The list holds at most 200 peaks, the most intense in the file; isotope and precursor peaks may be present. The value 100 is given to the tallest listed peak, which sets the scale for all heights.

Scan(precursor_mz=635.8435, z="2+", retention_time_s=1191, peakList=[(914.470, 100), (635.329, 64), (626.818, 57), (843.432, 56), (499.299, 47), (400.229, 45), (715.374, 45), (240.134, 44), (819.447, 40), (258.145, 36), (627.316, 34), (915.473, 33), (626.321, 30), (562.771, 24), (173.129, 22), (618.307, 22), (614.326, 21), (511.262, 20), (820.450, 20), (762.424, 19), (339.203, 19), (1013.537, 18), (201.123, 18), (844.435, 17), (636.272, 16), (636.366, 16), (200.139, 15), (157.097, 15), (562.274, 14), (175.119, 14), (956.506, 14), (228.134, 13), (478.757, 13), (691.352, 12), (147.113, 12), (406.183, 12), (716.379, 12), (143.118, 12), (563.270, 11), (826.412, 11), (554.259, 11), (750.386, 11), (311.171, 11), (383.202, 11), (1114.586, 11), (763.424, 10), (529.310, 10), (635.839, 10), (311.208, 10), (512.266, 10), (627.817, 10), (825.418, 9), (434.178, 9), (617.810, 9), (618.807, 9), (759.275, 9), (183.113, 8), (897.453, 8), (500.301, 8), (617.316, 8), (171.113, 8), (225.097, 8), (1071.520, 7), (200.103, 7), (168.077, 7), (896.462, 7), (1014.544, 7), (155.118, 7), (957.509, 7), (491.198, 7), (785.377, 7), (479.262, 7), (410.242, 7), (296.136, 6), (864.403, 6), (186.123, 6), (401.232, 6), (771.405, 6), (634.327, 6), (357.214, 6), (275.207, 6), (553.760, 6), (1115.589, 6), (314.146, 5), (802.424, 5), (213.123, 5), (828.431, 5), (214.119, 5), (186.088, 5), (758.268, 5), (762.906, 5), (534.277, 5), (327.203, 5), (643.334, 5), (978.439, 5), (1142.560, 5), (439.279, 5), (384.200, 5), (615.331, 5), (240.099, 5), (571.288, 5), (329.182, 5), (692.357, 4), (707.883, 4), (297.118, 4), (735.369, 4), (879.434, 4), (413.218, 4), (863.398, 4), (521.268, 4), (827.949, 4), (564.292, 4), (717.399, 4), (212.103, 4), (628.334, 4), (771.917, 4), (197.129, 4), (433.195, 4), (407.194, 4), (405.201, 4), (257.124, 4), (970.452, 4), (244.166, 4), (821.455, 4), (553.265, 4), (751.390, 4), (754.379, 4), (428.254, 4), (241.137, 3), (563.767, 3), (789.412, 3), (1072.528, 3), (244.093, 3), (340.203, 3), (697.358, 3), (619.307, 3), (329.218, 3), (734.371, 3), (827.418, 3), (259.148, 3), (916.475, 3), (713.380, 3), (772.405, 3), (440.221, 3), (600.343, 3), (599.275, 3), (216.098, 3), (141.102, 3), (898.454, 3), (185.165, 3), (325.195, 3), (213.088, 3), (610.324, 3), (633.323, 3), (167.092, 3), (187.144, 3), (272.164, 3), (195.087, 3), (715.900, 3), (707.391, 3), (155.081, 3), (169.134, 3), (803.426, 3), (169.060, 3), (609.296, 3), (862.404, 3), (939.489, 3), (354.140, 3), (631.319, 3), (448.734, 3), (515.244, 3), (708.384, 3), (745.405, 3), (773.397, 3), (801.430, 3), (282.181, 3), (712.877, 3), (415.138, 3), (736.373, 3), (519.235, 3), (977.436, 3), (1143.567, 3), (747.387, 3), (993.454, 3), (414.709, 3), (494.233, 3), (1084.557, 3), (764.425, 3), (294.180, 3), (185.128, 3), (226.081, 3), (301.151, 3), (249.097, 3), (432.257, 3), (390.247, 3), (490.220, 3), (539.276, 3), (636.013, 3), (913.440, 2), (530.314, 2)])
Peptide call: GVTVAQTDVPGAR
Confidence: confident, 99%
Runners-up: none found
Modifications: none
Calculated monoisotopic mass: 1269.6677 Da
Mass error: +3.7 ppm
Matched intensity: 41%
Bond coverage: 9 of 12
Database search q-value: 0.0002
Precursor neutral mass: 1269.672 Da
Stretches of unproven order: G1-V2, P10-A12
Peaks accounted for:
143.118 → VA-CO internal
155.081 → PG internal
157.097 → b2
169.134 → VP-CO internal
171.113 → VA internal
173.129 → VT-CO internal
175.119 → y1
183.113 → VT-H2O internal
197.129 → VP internal
200.103 → AQ internal
201.123 → VT internal
240.134 → b3-H2O
241.137 → b3-H2O 13C
258.145 → b3
259.148 → b3 13C
301.151 → AQT internal
329.218 → a4
339.203 → b4-H2O
340.203 → b4-H2O 13C
357.214 → b4
383.202 → y4-NH3
400.229 → y4
401.232 → y4 13C
410.242 → b5-H2O
413.218 → y8-H2O²⁺
428.254 → b5
448.734 → y9-H2O²⁺
499.299 → y5
500.301 → y5 13C
614.326 → y6
615.331 → y6 13C
635.839 → prec²⁺
697.358 → y7-H2O
715.374 → y7
716.379 → y7 13C
754.379 → b8-H2O
825.418 → y8-H2O
826.412 → y8-NH3
827.418 → y8-NH3 13C
843.432 → y8
844.435 → y8 13C
896.462 → y9-H2O
914.470 → y9
915.473 → y9 13C
916.475 → y9 13C2
1013.537 → y10
1014.544 → y10 13C
1114.586 → y11
1115.589 → y11 13C

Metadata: Taxonomy: Arabidopsis thaliana. Conditions of this sample: strain: Columbia-0; material: germinating seeds; genotype: wild type; extract: total protein, chloroform/methanol precipitation, tryptic digest. Digest: trypsin. These are HCD spectra acquired on Q Exactive HF.